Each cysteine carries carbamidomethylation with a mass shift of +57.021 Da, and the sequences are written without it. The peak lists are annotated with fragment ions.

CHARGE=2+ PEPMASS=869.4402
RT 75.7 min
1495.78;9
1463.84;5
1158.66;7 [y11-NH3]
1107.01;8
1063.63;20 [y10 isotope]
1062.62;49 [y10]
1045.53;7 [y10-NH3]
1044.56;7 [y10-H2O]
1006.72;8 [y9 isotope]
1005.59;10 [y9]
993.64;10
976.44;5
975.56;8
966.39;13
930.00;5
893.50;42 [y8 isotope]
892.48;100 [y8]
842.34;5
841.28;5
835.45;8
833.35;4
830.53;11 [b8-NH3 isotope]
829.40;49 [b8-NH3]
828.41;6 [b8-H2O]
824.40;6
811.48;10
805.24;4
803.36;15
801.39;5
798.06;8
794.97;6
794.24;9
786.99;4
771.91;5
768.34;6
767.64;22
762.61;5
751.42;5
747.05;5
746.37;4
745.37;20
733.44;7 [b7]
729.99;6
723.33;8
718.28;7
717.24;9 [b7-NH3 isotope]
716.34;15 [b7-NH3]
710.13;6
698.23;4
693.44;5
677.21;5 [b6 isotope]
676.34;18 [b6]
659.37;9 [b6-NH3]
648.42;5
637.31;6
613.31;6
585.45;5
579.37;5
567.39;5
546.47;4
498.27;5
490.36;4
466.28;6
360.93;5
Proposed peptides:
1. DFADNLGIPFLETSAK | 0.85
2. anything else | 0.15
Monoisotopic mass: 1736.8621 Da; Error: +2.1 ppm; Share of listed intensity explained: 55%; Backbone bonds with an ion: 3 of 15; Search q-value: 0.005; Measured neutral mass: 1736.866 Da; Stretches of unproven order: D1-L6, P9-K16

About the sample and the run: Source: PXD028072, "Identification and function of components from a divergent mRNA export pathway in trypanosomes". Organism(s): Trypanosoma cruzi Dm28c. The sample: strain: Dm28c; genotype: wild type. The protease here was trypsin. Analysis was carried out on LTQ Orbitrap XL ETD. Fragments were measured at unit resolution, so match them within 0.5 m/z.